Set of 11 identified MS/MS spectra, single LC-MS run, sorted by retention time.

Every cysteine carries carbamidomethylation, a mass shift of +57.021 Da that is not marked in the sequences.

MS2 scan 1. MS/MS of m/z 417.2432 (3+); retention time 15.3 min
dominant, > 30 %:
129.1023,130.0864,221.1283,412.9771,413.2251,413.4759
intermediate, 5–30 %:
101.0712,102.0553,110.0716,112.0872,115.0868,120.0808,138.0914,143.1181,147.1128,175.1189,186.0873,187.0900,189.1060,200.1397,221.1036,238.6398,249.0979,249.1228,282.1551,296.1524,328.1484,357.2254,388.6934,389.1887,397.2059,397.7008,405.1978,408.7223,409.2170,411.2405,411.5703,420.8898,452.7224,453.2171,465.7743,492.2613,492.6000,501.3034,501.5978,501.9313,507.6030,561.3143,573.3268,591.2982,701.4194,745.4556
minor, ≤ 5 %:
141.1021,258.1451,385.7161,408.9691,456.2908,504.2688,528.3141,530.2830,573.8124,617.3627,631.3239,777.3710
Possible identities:
1. KTFTAKPETVK | very likely, 90%
PTMs: none
Calculated monoisotopic mass: 1248.7078 Da
Error: -0.0 ppm
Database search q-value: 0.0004
Order not fixed by the main ion series: T2-A5, E8-V10
What each peak is: 147.1128 y1, 238.6398 y4++, 573.3268 y5, 701.4194 y6, 561.3143 y10++, 129.1023 y1-H2O, 130.0864 y1-NH3, 411.2405 precursor-H2O+++, 411.5703 precursor-NH3+++, 102.0553 immonium E, 120.0808 immonium F

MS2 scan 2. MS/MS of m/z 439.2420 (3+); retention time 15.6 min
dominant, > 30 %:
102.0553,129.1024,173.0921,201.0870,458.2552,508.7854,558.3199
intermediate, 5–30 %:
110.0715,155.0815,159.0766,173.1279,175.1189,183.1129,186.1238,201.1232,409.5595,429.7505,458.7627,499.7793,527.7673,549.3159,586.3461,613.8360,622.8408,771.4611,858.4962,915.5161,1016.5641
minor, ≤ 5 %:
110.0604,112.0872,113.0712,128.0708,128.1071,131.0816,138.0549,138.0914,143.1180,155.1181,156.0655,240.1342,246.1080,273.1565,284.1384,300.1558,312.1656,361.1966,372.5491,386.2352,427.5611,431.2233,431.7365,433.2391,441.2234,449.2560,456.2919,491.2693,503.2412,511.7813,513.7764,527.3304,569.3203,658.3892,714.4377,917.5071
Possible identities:
1. AEVTGSGKKPWR | near certain, 99%
PTMs: none
Calculated monoisotopic mass: 1314.7044 Da
Error: -0.2 ppm
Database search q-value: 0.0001
Order not fixed by the main ion series: none
What each peak is: 175.1189 y1, 361.1966 y2, 458.2552 y3, 586.3461 y4, 714.4377 y5, 771.4611 y6, 386.2352 y6++, 858.4962 y7, 429.7505 y7++, 915.5161 y8, 1016.5641 y9, 508.7854 y9++, 558.3199 y10++, 372.5491 y10+++, 622.8408 y11++, 201.0870 b2, 300.1558 b3, 441.2234 y3-NH3, 569.3203 y4-NH3, 449.2560 y8-H2O++, 499.7793 y9-H2O++, 549.3159 y10-H2O++, 613.8360 y11-H2O++, 173.0921 a2, 433.2391 precursor-H2O+++, 131.0816 internal-TG-CO, 159.0766 internal-TG, 173.1279 internal-VT-CO, 183.1129 internal-VT-H2O, 186.1238 internal-GK, 201.1232 internal-VT, 246.1080 internal-TGS, 273.1565 internal-SGK, 284.1384 internal-PW, 102.0553 immonium E, 112.0872 immonium R-NH3

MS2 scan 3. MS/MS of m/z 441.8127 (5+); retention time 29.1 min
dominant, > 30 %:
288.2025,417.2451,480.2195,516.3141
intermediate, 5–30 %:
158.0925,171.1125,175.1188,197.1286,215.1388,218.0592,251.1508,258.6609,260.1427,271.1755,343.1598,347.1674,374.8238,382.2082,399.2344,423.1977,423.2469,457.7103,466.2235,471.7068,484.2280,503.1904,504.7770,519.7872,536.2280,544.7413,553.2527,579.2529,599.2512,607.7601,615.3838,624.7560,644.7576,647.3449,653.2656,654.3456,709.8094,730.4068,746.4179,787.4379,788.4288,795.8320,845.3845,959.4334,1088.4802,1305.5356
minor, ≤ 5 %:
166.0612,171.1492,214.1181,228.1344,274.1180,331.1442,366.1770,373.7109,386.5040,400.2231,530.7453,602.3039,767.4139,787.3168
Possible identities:
1. LHVHDENNECGIGDVVEIR | near certain, 99%
PTMs: only the fixed ones
Calculated monoisotopic mass: 2204.0280 Da
Error: -0.4 ppm
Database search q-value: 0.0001
Order not fixed by the main ion series: L1-H2, V3-D5
What each peak is: 175.1188 y1, 288.2025 y2, 417.2451 y3, 516.3141 y4, 258.6609 y4++, 615.3838 y5, 730.4068 y6, 787.4379 y7, 251.1508 b2, 602.3039 b5, 366.1770 b6++, 845.3845 b7, 423.1977 b7++, 959.4334 b8, 480.2195 b8++, 1088.4802 b9, 544.7413 b9++, 624.7560 b10++, 1305.5356 b11, 653.2656 b11++, 709.8094 b12++, 795.8320 b14++, 158.0925 y1-NH3, 271.1755 y2-NH3, 399.2344 y3-H2O, 400.2231 y3-NH3, 471.7068 b8-NH3++, 536.2280 b9-NH3++, 644.7576 b11-NH3++, 787.3168 b14-NH3++, 171.1125 internal-GI, 218.0592 internal-CG, 228.1344 internal-GIG, 331.1442 internal-CGI, 343.1598 internal-GIGD

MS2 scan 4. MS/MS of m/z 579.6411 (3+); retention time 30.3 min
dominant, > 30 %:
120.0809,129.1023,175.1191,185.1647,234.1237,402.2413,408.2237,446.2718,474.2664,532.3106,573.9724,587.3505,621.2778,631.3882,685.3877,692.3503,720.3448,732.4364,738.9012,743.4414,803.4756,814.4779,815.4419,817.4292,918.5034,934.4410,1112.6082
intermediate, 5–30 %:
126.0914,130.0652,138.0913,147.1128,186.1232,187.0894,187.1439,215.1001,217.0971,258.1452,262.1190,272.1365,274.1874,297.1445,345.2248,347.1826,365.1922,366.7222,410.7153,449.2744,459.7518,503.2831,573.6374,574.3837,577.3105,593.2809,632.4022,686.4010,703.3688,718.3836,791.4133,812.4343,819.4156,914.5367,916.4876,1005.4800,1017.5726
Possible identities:
1. RDWYVVDATGKTLGR | near certain, 99%
PTMs: none
Calculated monoisotopic mass: 1735.9006 Da
Error: +0.5 ppm
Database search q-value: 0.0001
Order not fixed by the main ion series: R1-D2, W3-Y4, G10-K11, L13-G14
What each peak is: 175.1191 y1, 345.2248 y3, 446.2718 y4, 631.3882 y6, 732.4364 y7, 366.7222 y7++, 803.4756 y8, 402.2413 y8++, 918.5034 y9, 459.7518 y9++, 1017.5726 y10, 272.1365 b2, 621.2778 b4, 720.3448 b5, 819.4156 b6, 934.4410 b7, 1005.4800 b8, 593.2809 a4, 692.3503 a5, 573.6374 precursor-H2O+++, 573.9724 precursor-NH3+++

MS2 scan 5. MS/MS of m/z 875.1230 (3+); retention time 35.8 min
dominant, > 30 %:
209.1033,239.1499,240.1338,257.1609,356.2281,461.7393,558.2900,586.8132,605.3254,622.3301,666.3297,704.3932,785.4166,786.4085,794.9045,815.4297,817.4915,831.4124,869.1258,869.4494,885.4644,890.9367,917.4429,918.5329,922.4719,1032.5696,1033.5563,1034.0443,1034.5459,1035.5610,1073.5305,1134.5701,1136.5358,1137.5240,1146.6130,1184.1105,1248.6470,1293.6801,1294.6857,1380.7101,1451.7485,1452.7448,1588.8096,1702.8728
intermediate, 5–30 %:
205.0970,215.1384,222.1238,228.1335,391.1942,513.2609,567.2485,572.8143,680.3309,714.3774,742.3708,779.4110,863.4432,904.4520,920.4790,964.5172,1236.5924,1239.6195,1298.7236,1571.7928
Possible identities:
1. KQVSDGVAHIHASFNNTIVTITDR | near certain, 99%
PTMs: none
Calculated monoisotopic mass: 2622.3514 Da
Error: -1.6 ppm
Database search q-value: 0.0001
Order not fixed by the main ion series: K1-Q2, S4-D5, G6-V7, T17-I18, T20-I21, T22-R24
What each peak is: 391.1942 y3, 605.3254 y5, 704.3932 y6, 918.5329 y8, 1032.5696 y9, 1146.6130 y10, 1293.6801 y11, 1380.7101 y12, 1451.7485 y13, 1588.8096 y14, 794.9045 y14++, 1134.5701 y21++, 1184.1105 y22++, 257.1609 b2, 356.2281 b3, 558.2900 b5, 714.3774 b7, 785.4166 b8, 922.4719 b9, 461.7393 b9++, 1035.5610 b10, 586.8132 b11++, 622.3301 b12++, 1571.7928 y14-NH3, 1239.6195 y23-NH3++, 239.1499 b2-H2O, 240.1338 b2-NH3, 869.1258 precursor-H2O+++, 869.4494 precursor-NH3+++, 209.1033 internal-AH, 215.1384 internal-TI, 228.1335 internal-QV, 1294.6857 y11 13C, 1452.7448 y13 13C

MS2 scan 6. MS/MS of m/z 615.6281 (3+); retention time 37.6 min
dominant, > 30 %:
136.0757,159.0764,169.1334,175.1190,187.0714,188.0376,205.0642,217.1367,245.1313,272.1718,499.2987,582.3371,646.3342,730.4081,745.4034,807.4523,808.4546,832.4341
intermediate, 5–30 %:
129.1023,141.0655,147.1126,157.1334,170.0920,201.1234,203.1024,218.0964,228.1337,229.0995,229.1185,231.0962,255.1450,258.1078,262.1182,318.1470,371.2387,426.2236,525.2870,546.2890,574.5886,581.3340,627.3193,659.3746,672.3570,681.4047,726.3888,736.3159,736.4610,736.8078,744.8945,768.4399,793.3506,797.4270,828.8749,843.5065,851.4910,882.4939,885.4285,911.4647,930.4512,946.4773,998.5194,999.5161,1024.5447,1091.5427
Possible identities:
1. LMTEFNYNSVM[Oxidation]QVPR | near certain, 99%
PTMs: oxidation on M11
Calculated monoisotopic mass: 1843.8597 Da
Error: +1.5 ppm
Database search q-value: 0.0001
Order not fixed by the main ion series: L1-M2, T3-Y7
What each peak is: 175.1190 y1, 272.1718 y2, 371.2387 y3, 499.2987 y4, 646.3342 y5, 745.4034 y6, 832.4341 y7, 946.4773 y8, 245.1313 b2, 255.1450 y2-NH3, 582.3371 y5-CH4SO, 681.4047 y6-CH4SO, 768.4399 y7-CH4SO, 217.1367 a2, 136.0757 immonium Y
Further peaks fit a co-eluting peptide: IDDLKGQDIIALDVQGK (3+, m/z 614.34): 147.1126 y1, 229.1185 b2, 546.2890 y5, 659.3746 y6, 730.4081 y7, 885.4285 b8, 998.5194 b9

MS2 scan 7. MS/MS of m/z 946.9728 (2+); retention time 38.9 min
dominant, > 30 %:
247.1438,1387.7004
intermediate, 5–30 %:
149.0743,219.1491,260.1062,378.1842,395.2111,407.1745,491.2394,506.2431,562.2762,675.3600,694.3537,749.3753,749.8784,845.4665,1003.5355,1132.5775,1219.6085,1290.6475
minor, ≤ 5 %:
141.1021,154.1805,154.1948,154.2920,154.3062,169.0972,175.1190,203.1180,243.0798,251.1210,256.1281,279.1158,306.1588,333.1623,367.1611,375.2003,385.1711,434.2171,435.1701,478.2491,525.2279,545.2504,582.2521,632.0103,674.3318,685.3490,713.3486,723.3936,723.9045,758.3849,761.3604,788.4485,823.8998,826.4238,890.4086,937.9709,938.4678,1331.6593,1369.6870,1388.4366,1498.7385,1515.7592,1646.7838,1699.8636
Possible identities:
1. VFMQPASEGTGIIAGGAMR | near certain, 99%
PTMs: none
Calculated monoisotopic mass: 1891.9284 Da
Error: +1.4 ppm
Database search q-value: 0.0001
Order not fixed by the main ion series: V1-F2, G9-T10, G16-A17
What each peak is: 175.1190 y1, 306.1588 y2, 434.2171 y4, 491.2394 y5, 562.2762 y6, 675.3600 y7, 788.4485 y8, 845.4665 y9, 1003.5355 y11, 1132.5775 y12, 1219.6085 y13, 1290.6475 y14, 1387.7004 y15, 694.3537 y15++, 1515.7592 y16, 758.3849 y16++, 1646.7838 y17, 823.8998 y17++, 247.1438 b2, 378.1842 b3, 506.2431 b4, 674.3318 b6, 761.3604 b7, 890.4086 b8, 1331.6593 b13, 545.2504 y6-NH3, 1369.6870 y15-H2O, 685.3490 y15-H2O++, 749.3753 y16-H2O++, 1498.7385 b16-H2O, 219.1491 a2, 478.2491 a4, 937.9709 precursor-H2O++, 141.1021 internal-PA-CO, 169.0972 internal-PA, 251.1210 internal-FM-CO, 256.1281 internal-PAS, 260.1062 internal-MQ, 279.1158 internal-FM, 385.1711 internal-PASE, 407.1745 internal-FMQ, 749.8784 y16-H2O++ 13C, 938.4678 precursor-H2O++ 13C

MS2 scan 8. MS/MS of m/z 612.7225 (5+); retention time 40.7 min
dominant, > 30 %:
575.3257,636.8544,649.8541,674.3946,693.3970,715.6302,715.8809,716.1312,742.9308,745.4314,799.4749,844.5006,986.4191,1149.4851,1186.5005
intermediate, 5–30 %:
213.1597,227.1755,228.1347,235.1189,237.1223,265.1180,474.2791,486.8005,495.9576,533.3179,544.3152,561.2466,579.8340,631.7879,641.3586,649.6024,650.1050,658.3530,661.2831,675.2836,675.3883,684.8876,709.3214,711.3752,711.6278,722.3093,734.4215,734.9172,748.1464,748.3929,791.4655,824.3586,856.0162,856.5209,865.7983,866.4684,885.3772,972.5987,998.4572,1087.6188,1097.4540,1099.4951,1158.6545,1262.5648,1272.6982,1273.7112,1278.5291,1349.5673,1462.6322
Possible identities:
1. AEYTPHVDTGDYIIVLNADKVAVTGNKR | near certain, 99%
PTMs: none
Calculated monoisotopic mass: 3058.5724 Da
Error: +1.2 ppm
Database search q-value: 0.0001
Order not fixed by the main ion series: A1-T4, P5-D11, G25-R28
What each peak is: 474.2791 y4, 575.3257 y5, 674.3946 y6, 745.4314 y7, 844.5006 y8, 972.5987 y9, 486.8005 y9++, 1087.6188 y10, 544.3152 y10++, 1158.6545 y11, 579.8340 y11++, 1272.6982 y12, 636.8544 y12++, 693.3970 y13++, 742.9308 y14++, 799.4749 y15++, 533.3179 y15+++, 856.0162 y16++, 865.7983 y24+++, 1186.5005 b11, 1349.5673 b12, 675.2836 b12++, 684.8876 y13-NH3++, 734.4215 y14-NH3++, 213.1597 internal-IV, 227.1755 internal-II, 228.1347 internal-LN, 235.1189 internal-PH, 237.1223 internal-YT-CO, 265.1180 internal-YT, 734.9172 y14-NH3++ 13C, 856.5209 y16++ 13C, 1273.7112 y12 13C

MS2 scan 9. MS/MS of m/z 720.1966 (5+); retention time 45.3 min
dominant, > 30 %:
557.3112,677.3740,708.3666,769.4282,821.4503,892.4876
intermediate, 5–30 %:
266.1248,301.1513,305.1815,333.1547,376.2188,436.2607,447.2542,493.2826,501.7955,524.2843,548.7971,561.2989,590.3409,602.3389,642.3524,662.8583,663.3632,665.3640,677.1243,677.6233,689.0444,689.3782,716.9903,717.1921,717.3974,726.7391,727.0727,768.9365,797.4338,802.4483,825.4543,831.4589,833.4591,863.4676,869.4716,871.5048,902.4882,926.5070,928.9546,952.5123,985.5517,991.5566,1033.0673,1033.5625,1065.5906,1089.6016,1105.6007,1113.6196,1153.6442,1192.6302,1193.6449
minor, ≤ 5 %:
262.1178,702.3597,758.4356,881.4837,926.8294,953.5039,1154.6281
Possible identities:
1. HQKPVPALNQPGGIVEKEAAIQVSNVAIFNAATGK | near certain, 99%
PTMs: none
Calculated monoisotopic mass: 3595.9475 Da
Error: -0.2 ppm
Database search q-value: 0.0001
Order not fixed by the main ion series: H1-Q2, K3-V5, P6-A7, P11-G13, I14-V15, E18-A19, T33-K35
What each peak is: 305.1815 y3, 376.2188 y4, 447.2542 y5, 561.2989 y6, 708.3666 y7, 821.4503 y8, 892.4876 y9, 991.5566 y10, 1105.6007 y11, 1192.6302 y12, 802.4483 y16++, 902.4882 y18++, 266.1248 b2, 590.3409 b5, 758.4356 b7, 436.2607 b8++, 985.5517 b9, 493.2826 b9++, 1113.6196 b10, 557.3112 b10++, 662.8583 b13++, 768.9365 b15++, 833.4591 b16++, 665.3640 b19+++, 1033.0673 b20++, 689.0444 b20+++, 1089.6016 b21++, 726.7391 b21+++, 1153.6442 b22++, 769.4282 b22+++, 831.4589 b24+++, 869.4716 b25+++, 548.7971 b10-NH3++, 1193.6449 b11-NH3, 953.5039 b18-NH3++, 262.1178 internal-FN, 301.1513 internal-VSN, 333.1547 internal-FNA, 524.2843 internal-PALNQ, 663.3632 b13++ 13C, 689.3782 b20+++ 13C, 727.0727 b21+++ 13C, 1033.5625 b20++ 13C

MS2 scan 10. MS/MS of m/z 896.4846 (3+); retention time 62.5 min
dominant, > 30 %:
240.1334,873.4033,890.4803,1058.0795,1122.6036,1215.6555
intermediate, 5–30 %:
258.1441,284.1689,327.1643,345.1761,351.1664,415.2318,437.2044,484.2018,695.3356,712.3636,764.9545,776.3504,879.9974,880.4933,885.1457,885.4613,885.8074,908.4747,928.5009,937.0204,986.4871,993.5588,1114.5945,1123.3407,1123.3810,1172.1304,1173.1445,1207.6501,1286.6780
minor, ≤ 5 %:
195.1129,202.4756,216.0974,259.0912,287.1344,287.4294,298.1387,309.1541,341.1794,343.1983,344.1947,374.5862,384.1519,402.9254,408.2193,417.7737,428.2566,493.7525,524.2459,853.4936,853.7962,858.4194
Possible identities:
1. EKSVEELNTELLNLLREQFNLR | very likely, 90%
PTMs: none
Calculated monoisotopic mass: 2686.4290 Da
Error: +1.1 ppm
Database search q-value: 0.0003
Order not fixed by the main ion series: E1-K2, T9-E10, L11-R22
What each peak is: 764.9545 y12++, 879.9974 y14++, 937.0204 y15++, 993.5588 y16++, 1058.0795 y17++, 1122.6036 y18++, 1172.1304 y19++, 1215.6555 y20++, 258.1441 b2, 345.1761 b3, 928.5009 y15-NH3++, 240.1334 b2-H2O, 327.1643 b3-H2O, 890.4803 precursor-H2O+++, 216.0974 internal-NT, 259.0912 internal-EE

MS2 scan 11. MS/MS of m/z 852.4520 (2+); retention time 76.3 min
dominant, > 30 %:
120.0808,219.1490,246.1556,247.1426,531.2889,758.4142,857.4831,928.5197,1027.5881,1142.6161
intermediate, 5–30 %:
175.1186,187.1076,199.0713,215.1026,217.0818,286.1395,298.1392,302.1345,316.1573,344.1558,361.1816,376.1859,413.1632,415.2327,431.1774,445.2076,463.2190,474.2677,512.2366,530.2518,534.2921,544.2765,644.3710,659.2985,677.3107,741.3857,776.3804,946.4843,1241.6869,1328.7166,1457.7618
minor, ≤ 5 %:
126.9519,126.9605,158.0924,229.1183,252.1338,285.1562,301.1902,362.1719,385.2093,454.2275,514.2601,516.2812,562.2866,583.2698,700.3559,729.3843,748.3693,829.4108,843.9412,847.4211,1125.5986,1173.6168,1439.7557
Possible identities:
1. FVESVDVAVNLGIDAR | near certain, 99%
PTMs: none
Calculated monoisotopic mass: 1702.8890 Da
Error: +0.3 ppm
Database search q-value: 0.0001
Order not fixed by the main ion series: F1-V2
What each peak is: 175.1186 y1, 246.1556 y2, 361.1816 y3, 474.2677 y4, 531.2889 y5, 644.3710 y6, 758.4142 y7, 857.4831 y8, 928.5197 y9, 1027.5881 y10, 1142.6161 y11, 1241.6869 y12, 1328.7166 y13, 1457.7618 y14, 729.3843 y14++, 247.1426 b2, 376.1859 b3, 463.2190 b4, 562.2866 b5, 677.3107 b6, 776.3804 b7, 847.4211 b8, 946.4843 b9, 1173.6168 b11, 158.0924 y1-NH3, 344.1558 y3-NH3, 514.2601 y5-NH3, 741.3857 y7-NH3, 1125.5986 y11-NH3, 1439.7557 y14-H2O, 445.2076 b4-H2O, 544.2765 b5-H2O, 659.2985 b6-H2O, 829.4108 b8-H2O, 219.1490 a2, 534.2921 a5, 843.9412 precursor-NH3++, 187.1076 internal-SV, 199.0713 internal-ES-H2O, 215.1026 internal-VD, 217.0818 internal-ES, 229.1183 internal-VE, 285.1562 internal-AVN, 286.1395 internal-DVA, 302.1345 internal-SVD, 385.2093 internal-VDVA, 431.1774 internal-ESVD, 120.0808 immonium F

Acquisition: Proteins were cut into peptides with trypsin. Fragmentation was done with HCD.